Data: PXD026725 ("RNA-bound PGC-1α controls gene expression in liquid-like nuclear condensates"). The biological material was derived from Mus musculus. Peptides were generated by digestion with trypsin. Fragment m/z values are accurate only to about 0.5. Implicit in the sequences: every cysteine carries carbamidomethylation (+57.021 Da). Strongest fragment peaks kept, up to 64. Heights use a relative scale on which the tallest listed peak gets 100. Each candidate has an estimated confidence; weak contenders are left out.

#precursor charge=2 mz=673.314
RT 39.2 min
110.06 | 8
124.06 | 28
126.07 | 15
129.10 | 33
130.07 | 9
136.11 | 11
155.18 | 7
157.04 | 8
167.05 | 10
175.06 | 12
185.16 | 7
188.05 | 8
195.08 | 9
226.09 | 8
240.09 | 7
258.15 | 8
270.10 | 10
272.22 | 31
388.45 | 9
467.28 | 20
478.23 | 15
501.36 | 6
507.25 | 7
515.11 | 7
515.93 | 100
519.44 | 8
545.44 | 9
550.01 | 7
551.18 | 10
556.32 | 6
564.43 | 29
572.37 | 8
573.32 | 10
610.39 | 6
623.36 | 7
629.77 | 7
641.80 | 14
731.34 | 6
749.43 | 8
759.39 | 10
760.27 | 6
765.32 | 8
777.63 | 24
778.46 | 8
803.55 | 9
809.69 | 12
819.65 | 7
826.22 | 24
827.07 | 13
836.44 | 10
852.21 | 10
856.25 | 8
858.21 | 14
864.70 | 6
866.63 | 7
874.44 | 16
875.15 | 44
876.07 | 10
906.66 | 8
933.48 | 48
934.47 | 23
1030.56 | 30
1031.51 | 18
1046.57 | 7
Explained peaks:
| m/z | ion |
|---|---|
| 157.04 | y1-H2O |
| 175.06 | y1 |
| 272.22 | y2 |
| 467.28 | y8^2 |
| 515.11 | y4 |
| 515.93 | y9^2 |
| 564.43 | y10^2 |
| 731.34 | y6-H2O |
| 749.43 | y6 |
| 836.44 | y7 |
| 933.48 | y8 |
| 934.47 | y8 M+1 |
| 1030.56 | y9 |
| 1031.51 | y9 M+1 |
| 1046.57 | a10 |
Leading candidate: MSPPPSSFNEPR
Confidence: 99%
Chemical formula: C58H88N16O19S | Explained intensity: 39% | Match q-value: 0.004 | Observed mass: 1344.613 Da | Order taken from the database: M1-S2, S7-F8, N9-E10